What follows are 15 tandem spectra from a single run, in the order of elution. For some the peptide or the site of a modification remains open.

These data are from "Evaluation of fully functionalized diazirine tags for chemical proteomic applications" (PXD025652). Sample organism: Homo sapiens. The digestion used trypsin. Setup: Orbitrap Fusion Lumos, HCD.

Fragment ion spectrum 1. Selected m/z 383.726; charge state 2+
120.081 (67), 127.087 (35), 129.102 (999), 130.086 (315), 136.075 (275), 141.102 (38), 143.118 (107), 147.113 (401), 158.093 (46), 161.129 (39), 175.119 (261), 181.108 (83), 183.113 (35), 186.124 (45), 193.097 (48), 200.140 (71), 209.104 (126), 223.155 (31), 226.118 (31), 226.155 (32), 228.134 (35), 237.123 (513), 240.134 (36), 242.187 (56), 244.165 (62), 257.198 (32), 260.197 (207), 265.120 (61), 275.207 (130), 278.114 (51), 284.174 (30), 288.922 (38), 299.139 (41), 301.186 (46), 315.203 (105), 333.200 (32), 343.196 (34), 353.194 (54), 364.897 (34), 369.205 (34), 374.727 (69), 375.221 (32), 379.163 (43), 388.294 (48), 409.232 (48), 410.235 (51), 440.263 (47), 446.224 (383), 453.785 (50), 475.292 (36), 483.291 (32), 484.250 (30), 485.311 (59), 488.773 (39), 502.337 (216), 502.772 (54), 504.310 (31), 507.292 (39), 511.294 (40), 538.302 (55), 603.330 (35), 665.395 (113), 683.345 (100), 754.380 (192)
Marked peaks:
* 147.113 = y1
* 244.165 = y2
* 200.140 = b2
* 129.102 = y1-H2O
* 130.086 = y1-NH3
* 226.155 = y2-H2O
* 183.113 = b2-NH3
* 374.727 = parent-H2O²⁺
Proposed sequence: KAPEPPK
Confidence: 30%
Competing matches: KPPEAPK (15%)
Observed mass: 765.437 Da

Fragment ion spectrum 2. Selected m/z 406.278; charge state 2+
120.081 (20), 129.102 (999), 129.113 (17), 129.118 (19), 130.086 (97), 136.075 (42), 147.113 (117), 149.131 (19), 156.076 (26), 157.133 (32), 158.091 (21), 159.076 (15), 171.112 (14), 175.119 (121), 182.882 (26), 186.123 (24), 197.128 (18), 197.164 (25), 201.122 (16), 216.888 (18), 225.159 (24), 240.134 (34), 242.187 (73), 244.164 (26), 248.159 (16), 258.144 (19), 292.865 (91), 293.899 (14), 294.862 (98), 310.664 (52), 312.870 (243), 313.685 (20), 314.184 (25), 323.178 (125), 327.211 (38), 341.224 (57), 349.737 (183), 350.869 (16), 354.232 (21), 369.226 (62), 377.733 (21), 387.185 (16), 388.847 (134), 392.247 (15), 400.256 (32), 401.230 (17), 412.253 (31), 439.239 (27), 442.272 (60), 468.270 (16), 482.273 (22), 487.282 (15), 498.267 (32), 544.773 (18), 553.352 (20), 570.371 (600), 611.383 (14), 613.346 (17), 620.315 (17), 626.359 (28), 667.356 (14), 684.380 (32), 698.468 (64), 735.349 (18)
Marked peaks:
* 147.113 = y1
* 244.164 = y2
* 570.371 = y5
* 698.468 = y6
* 349.737 = y6²⁺
* 242.187 = b2
* 129.102 = y1-H2O
* 130.086 = y1-NH3
* 553.352 = y5-NH3
* 341.224 = y6-NH3²⁺
* 225.159 = b2-NH3
* 327.211 = GIR internal
* 129.113 = imm(R)
Proposed sequence: LKGIRPK
Confidence: 60%
Observed mass: 810.541 Da

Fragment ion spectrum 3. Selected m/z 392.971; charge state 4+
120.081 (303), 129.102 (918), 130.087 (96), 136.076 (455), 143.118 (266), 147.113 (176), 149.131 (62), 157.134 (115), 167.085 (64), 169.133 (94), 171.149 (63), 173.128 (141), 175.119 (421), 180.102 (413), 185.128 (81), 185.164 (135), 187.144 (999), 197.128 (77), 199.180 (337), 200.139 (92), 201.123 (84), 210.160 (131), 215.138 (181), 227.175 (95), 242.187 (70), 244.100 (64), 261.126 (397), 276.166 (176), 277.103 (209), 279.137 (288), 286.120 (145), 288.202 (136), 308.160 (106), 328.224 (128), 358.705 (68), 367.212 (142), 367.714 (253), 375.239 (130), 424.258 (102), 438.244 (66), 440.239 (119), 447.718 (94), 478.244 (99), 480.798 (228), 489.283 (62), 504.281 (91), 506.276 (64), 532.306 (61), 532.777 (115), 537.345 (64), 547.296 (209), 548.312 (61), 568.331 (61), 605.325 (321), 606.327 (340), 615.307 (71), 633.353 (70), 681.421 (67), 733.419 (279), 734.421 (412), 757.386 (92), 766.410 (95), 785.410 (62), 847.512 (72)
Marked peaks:
* 175.119 = y1
* 440.239 = y4
* 568.331 = y5
* 681.421 = y6
* 261.126 = b2
* 136.076 = imm(Y)
Proposed sequence: YPVNSVNILKAHGR isolated at M+1
Confidence: 45%
Competing matches: YPVNSVN[Deamidated]ILKAHGR (5%)
Observed mass: 1567.855 Da (M+1 peak)

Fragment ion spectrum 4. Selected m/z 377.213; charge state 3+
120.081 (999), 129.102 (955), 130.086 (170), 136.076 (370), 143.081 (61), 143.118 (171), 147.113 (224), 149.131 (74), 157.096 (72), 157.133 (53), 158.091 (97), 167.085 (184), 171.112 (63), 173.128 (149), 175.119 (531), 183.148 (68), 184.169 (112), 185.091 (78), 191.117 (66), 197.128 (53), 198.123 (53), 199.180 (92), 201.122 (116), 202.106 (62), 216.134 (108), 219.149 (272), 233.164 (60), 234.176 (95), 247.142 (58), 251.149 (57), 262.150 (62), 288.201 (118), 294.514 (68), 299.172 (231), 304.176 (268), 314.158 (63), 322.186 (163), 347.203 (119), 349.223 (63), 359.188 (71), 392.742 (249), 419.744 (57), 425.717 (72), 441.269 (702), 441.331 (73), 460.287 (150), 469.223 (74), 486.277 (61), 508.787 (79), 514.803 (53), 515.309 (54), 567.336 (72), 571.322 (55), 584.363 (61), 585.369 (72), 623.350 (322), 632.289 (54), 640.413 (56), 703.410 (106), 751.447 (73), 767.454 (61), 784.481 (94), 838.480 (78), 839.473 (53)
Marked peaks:
* 175.119 = y1
* 347.203 = y3
* 460.287 = y4
* 623.350 = y5
* 751.447 = y6
* 838.480 = y7
* 419.744 = y7²⁺
* 143.081 = b2
* 158.091 = y1-NH3
* 262.150 = a3
* 120.081 = imm(F)
* 136.076 = imm(Y)
Proposed sequence: AAFSKYLTAR isolated at M+2
Confidence: 99%
PTMs: none
Matched intensity: 31%
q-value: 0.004
Observed mass: 1128.617 Da (M+2 peak)
Residues the ladder does not order: T8-A9

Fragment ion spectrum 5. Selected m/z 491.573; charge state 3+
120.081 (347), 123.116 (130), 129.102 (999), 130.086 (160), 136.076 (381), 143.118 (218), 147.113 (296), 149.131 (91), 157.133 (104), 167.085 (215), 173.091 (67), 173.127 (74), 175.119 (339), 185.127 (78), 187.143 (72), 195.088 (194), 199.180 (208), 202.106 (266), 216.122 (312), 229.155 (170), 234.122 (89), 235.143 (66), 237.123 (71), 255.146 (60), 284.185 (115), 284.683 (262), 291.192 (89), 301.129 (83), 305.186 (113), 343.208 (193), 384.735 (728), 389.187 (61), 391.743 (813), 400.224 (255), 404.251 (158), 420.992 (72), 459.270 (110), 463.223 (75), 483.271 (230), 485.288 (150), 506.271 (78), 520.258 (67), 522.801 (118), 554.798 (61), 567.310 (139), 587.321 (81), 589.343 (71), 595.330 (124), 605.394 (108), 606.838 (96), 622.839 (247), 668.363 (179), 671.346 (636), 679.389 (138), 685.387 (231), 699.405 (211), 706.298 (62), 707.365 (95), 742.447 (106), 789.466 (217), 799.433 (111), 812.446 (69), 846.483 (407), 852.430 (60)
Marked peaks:
* 147.113 = y1
* 305.186 = y3
* 404.251 = y4
* 567.310 = y5
* 668.363 = y6
* 554.798 = y10²⁺
* 706.298 = b6
* 129.102 = y1-H2O
* 130.086 = y1-NH3
* 120.081 = imm(F)
* 136.076 = imm(Y)
Proposed sequence: SNYHFGVTYVGTK
Confidence: 95%
PTMs: none
Matched intensity: 24%
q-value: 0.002
Observed mass: 1471.697 Da
Residues the ladder does not order: S1-Y3, H4-G6, G11-T12

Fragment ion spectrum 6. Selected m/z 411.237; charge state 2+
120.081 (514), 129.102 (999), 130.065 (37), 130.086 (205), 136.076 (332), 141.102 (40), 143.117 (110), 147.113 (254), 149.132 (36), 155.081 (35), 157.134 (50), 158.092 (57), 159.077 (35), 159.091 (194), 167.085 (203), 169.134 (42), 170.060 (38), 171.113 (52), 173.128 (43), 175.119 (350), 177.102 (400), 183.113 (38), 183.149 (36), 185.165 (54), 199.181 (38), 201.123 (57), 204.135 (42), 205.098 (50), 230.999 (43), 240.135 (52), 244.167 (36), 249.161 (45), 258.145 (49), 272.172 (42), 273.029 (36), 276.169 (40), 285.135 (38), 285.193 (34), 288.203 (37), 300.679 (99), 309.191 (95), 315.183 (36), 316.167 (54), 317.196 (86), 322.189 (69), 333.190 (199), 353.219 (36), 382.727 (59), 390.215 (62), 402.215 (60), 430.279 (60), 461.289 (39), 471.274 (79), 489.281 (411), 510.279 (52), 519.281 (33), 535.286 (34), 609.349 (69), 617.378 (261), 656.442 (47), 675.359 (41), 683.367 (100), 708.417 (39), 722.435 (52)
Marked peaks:
* 147.113 = y1
* 617.378 = y5
* 309.191 = y5²⁺
* 382.727 = y6²⁺
* 205.098 = b2
* 333.190 = b3
* 390.215 = b4
* 489.281 = b5
* 675.359 = b6
* 129.102 = y1-H2O
* 130.086 = y1-NH3
* 300.679 = y5-NH3²⁺
* 315.183 = b3-H2O
* 316.167 = b3-NH3
* 471.274 = b5-H2O
* 177.102 = a2
* 461.289 = a5
* 276.169 = FK internal
* 285.193 = KGV internal
* 120.081 = imm(F)
* 159.091 = imm(W)
Proposed sequence: GFKGVWK
Confidence: 99%
PTMs: none
Matched intensity: 59%
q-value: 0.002
Observed mass: 820.459 Da
Residues the ladder does not order: none

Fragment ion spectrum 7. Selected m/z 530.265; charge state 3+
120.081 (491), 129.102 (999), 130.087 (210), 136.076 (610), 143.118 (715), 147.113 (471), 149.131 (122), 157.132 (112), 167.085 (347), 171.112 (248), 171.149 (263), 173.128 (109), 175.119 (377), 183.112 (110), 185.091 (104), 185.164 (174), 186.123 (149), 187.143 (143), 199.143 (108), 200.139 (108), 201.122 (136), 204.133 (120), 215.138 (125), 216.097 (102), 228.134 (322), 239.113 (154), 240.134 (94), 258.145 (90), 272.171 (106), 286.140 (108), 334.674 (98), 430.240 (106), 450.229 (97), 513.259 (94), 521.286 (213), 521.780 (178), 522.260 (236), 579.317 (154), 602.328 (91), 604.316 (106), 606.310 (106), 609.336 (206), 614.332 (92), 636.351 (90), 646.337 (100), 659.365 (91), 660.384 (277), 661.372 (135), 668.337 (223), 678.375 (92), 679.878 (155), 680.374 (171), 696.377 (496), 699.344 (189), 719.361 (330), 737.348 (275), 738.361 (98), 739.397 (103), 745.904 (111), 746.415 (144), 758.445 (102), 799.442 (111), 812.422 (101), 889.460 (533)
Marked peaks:
* 147.113 = y1
* 204.133 = y2
* 521.286 = y5
* 668.337 = y6
* 334.674 = y6²⁺
* 216.097 = b2
* 719.361 = b7
* 129.102 = y1-H2O
* 130.087 = y1-NH3
* 186.123 = y2-H2O
* 738.361 = y7-NH3
* 228.134 = GAV internal
* 120.081 = imm(F)
* 136.076 = imm(Y)
Proposed sequence: QSGAVLYNSFGIM[Oxidation]GK isolated at M+1
Confidence: 30%
Competing matches: LSGQDVERGTFSHR (15%)
Observed mass: 1587.773 Da (M+1 peak)

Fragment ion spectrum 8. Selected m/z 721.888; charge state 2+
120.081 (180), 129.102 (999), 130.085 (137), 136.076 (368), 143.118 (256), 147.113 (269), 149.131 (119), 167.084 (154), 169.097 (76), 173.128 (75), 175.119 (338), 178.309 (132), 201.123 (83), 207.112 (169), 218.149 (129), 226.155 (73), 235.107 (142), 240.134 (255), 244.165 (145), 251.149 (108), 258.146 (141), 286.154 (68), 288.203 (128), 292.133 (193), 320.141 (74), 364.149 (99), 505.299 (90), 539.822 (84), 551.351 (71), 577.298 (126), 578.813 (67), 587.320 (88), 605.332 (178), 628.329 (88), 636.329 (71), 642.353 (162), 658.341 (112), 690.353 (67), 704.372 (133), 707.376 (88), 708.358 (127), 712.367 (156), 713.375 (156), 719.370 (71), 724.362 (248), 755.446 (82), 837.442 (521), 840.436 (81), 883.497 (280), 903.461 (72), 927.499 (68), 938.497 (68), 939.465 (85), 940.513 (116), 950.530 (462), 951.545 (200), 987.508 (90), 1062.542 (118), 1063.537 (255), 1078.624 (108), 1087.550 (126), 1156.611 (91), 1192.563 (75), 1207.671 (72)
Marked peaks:
* 175.119 = y1
* 577.298 = y5
* 724.362 = y6
* 837.442 = y7
* 950.530 = y8
* 1078.624 = y9
* 539.822 = y9²⁺
* 1207.671 = y10
* 235.107 = b2
* 364.149 = b3
* 605.332 = b5
* 587.320 = b5-H2O
* 207.112 = a2
* 120.081 = imm(F)
* 136.076 = imm(Y)
Proposed sequence: AYEKILFTEATR isolated at M+1
Confidence: 99%
PTMs: none
Matched intensity: 32%
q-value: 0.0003
Observed mass: 1441.761 Da (M+1 peak)
Residues the ladder does not order: A1-Y2, T8-T11

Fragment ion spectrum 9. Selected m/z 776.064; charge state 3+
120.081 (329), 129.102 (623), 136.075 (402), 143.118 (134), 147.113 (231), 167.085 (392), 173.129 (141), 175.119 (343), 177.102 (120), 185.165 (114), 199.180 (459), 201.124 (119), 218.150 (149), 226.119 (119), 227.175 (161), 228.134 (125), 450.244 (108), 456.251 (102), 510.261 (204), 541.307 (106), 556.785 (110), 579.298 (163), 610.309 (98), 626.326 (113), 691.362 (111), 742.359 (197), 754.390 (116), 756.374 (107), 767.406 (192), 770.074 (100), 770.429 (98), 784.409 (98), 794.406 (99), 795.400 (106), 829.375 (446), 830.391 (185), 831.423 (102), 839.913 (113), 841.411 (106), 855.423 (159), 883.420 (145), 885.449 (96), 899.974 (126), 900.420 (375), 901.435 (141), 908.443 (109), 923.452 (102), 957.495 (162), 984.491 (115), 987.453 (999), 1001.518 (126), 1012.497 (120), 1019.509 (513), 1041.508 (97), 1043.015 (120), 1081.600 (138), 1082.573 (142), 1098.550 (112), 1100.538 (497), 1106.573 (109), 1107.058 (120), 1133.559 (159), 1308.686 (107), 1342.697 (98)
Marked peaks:
* 175.119 = y1
* 450.244 = y3
* 579.298 = y4
* 742.359 = y5
* 829.375 = y6
* 900.420 = y7
* 987.453 = y8
* 1100.538 = y9
* 899.974 = y15²⁺
* 1106.573 = y19²⁺
* 626.326 = b6
* 556.785 = b10²⁺
* 1012.497 = y17-NH3²⁺
* 143.118 = a2
* 120.081 = imm(F)
* 136.075 = imm(Y)
Proposed sequence: LGNQNVETKQLLSASYEFQR isolated at M+1
Confidence: 95%
PTMs: none
Matched intensity: 38%
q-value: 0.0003
Observed mass: 2325.170 Da (M+1 peak)
Residues the ladder does not order: G2-N5, E7-Q10, F18-Q19

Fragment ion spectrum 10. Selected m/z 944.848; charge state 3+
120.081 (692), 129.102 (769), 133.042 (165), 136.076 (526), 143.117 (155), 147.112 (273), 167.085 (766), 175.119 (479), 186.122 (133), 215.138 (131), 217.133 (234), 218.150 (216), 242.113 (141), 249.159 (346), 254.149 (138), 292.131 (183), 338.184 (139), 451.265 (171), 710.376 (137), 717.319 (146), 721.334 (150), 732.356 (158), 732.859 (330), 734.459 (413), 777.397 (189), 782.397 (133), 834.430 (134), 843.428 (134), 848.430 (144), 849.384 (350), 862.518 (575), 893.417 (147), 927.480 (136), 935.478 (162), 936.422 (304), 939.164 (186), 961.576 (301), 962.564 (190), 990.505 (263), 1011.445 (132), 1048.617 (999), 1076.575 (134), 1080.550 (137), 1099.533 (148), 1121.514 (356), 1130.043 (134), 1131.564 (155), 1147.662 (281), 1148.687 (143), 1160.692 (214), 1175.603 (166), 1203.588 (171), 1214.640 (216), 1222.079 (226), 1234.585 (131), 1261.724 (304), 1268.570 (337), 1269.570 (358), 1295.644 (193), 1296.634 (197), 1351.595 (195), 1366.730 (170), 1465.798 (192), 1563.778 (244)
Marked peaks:
* 175.119 = y1
* 338.184 = y2
* 451.265 = y3
* 734.459 = y6
* 862.518 = y7
* 961.576 = y8
* 1048.617 = y9
* 1147.662 = y10
* 1261.724 = y11
* 1465.798 = y13
* 1214.640 = y22²⁺
* 843.428 = b15²⁺
* 1076.575 = y19-NH3²⁺
* 777.397 = b14-H2O²⁺
* 834.430 = b15-H2O²⁺
* 927.480 = b17-H2O²⁺
* 249.159 = a2
* 939.164 = parent-NH3³⁺
* 186.122 = KG internal
* 120.081 = imm(F)
* 136.076 = imm(Y)
Proposed sequence: IYKSDGIKGLYQ[Deamidated]GFNVSVQGIIIYR
Confidence: 65%
Competing matches: IYKSDGIKGLYQGFNVSVQGIIIYR isolated at M+1 (10%); IYKSDGIKGLYQGFN[Deamidated]VSVQGIIIYR (5%)
Observed mass: 2831.522 Da

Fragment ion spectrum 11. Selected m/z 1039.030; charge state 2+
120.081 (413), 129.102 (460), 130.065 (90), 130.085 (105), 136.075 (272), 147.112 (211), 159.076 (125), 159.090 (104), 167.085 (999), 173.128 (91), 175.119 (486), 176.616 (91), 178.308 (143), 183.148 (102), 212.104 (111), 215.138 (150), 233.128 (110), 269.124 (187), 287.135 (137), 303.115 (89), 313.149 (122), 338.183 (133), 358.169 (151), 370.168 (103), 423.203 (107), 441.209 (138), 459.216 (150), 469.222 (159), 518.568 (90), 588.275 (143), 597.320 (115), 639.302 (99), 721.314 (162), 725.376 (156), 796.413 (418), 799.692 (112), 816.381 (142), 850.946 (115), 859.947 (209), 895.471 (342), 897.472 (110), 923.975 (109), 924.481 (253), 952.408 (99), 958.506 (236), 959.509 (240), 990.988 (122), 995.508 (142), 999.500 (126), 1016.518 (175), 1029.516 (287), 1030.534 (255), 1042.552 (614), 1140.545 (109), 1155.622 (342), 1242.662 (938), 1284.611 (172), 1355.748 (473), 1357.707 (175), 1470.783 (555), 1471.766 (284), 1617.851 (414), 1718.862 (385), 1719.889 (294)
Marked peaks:
* 175.119 = y1
* 338.183 = y2
* 469.222 = y3
* 597.320 = y4
* 725.376 = y5
* 796.413 = y6
* 895.471 = y7
* 1042.552 = y8
* 1155.622 = y9
* 1242.662 = y10
* 1355.748 = y11
* 1470.783 = y12
* 1617.851 = y13
* 1718.862 = y14
* 859.947 = y14²⁺
* 923.975 = y16²⁺
* 959.509 = y17²⁺
* 159.076 = b2
* 287.135 = b4
* 358.169 = b5
* 459.216 = b6
* 721.314 = b8
* 850.946 = y14-H2O²⁺
* 212.104 = b3-H2O
* 269.124 = b4-H2O
* 441.209 = b6-H2O
* 588.275 = b7-H2O
* 816.381 = b9-H2O
* 1016.518 = b11-H2O
* 1029.516 = parent-H2O²⁺
* 423.203 = KMY internal
* 120.081 = imm(F)
* 136.075 = imm(Y)
* 924.481 = y16²⁺ M+1
Proposed sequence: SAAGATFDLSLFVAQKMYR isolated at M+1
Confidence: 99%
PTMs: none
Matched intensity: 63%
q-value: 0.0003
Observed mass: 2076.045 Da (M+1 peak)
Residues the ladder does not order: S1-A2

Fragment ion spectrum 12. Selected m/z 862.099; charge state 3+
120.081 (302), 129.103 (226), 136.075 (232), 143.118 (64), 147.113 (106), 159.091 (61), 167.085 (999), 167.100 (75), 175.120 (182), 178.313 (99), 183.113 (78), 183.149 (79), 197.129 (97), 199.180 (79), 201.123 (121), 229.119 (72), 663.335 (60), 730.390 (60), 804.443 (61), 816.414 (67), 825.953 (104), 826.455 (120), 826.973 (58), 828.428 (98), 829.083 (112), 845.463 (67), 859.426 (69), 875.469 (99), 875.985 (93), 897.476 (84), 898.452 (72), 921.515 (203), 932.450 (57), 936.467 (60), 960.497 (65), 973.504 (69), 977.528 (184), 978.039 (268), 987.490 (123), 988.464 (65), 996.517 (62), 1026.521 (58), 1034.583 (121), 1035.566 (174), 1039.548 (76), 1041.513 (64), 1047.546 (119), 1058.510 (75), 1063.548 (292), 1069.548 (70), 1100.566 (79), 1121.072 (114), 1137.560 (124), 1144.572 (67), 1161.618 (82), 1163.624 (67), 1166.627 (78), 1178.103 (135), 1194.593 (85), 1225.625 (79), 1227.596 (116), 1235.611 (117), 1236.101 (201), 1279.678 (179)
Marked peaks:
* 147.113 = y1
* 845.463 = y7
* 960.497 = y8
* 1047.546 = y9
* 898.452 = y15²⁺
* 1137.560 = y19²⁺
* 197.129 = b2
* 129.103 = y1-H2O
* 816.414 = y14-NH3²⁺
* 120.081 = imm(F)
* 159.091 = imm(W)
Proposed sequence: VPLSEFDFSWSKISDIQSQLEK isolated at M+1
Confidence: 85%
PTMs: none
Matched intensity: 17%
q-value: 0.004
Observed mass: 2583.275 Da (M+1 peak)
Residues the ladder does not order: V1-P2, S4-D7, F8-I13, I16-E21

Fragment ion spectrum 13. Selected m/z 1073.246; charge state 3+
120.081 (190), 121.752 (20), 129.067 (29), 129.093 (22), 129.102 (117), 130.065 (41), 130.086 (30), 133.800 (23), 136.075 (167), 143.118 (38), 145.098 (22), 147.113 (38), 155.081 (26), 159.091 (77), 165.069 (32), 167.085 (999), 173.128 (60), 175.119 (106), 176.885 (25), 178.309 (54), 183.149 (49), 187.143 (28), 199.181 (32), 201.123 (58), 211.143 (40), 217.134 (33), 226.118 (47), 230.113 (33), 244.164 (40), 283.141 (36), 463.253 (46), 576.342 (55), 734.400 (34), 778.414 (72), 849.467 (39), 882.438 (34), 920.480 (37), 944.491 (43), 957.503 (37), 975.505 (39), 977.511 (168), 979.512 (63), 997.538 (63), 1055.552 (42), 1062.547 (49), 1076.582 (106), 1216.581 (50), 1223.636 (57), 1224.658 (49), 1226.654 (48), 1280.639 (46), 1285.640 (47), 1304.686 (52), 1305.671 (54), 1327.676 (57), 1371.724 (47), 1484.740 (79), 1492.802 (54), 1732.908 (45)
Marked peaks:
* 175.119 = y1
* 778.414 = y7
* 849.467 = y8
* 920.480 = y9
* 977.511 = y10
* 1076.582 = y11
* 1223.636 = y12
* 1484.740 = y14
* 463.253 = b4
* 576.342 = b5
* 997.538 = b17²⁺
* 1327.676 = b25²⁺
* 1062.547 = b18-NH3²⁺
* 120.081 = imm(F)
* 136.075 = imm(Y)
* 159.091 = imm(W)
Proposed sequence: YSLVIIPKN[Deamidated]WSLFAVNFFVGAAGASQLFR isolated at M+1
Confidence: 80%
Competing matches: YSLVIIPKNWSLFAVN[Deamidated]FFVGAAGASQLFR isolated at M+1 (5%)
Observed mass: 3216.716 Da (M+1 peak)

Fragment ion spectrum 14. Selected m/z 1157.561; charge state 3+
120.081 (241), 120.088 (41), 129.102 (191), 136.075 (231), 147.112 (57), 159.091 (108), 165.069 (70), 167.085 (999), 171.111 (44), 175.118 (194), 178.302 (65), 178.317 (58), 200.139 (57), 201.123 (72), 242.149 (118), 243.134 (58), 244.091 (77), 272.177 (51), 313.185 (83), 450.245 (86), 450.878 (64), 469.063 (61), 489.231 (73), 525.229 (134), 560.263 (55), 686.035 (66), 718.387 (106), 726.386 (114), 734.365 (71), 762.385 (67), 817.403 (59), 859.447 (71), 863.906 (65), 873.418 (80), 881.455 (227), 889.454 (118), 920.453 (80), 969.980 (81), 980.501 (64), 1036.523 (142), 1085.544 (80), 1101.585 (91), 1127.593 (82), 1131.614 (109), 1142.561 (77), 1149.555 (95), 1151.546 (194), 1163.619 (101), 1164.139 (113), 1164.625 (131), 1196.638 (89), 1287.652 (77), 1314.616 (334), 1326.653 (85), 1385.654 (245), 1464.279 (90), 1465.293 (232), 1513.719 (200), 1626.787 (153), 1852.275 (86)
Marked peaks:
* 175.118 = y1
* 450.245 = y3
* 726.386 = y5
* 889.454 = y6
* 1036.523 = y7
* 1151.546 = y8
* 1314.616 = y9
* 1385.654 = y10
* 1513.719 = y11
* 1626.787 = y12
* 863.906 = b15-H2O²⁺
* 969.980 = b17-H2O²⁺
* 313.185 = KSP internal
* 120.081 = imm(F)
* 136.075 = imm(Y)
Proposed sequence: LKSPEGM[Oxidation]SLAEFFYQVLQAYDFYYLFQR isolated at M+1
Confidence: 75%
Competing matches: LKSPEGM[Oxidation]SLAEFFYQ[Deamidated]VLQAYDFYYLFQR (15%)
Observed mass: 3469.661 Da (M+1 peak)

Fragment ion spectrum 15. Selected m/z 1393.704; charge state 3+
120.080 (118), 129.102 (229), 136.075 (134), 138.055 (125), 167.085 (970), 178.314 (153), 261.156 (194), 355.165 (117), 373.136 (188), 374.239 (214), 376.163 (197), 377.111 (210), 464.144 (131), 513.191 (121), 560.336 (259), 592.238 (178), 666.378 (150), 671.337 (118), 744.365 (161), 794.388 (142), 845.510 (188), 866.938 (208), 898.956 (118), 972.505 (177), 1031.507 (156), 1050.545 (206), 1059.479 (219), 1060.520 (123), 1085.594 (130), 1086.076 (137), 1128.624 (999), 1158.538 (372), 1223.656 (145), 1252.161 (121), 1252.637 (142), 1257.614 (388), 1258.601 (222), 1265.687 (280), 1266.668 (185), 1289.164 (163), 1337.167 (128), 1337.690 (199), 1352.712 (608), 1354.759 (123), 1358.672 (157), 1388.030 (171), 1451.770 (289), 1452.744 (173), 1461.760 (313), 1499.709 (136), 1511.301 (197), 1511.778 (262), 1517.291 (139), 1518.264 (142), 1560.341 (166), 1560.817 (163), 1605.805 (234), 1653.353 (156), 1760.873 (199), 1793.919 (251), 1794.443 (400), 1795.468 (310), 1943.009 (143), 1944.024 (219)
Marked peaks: no ion series assigned
Proposed sequence: unknown
Observed mass: 4178.090 Da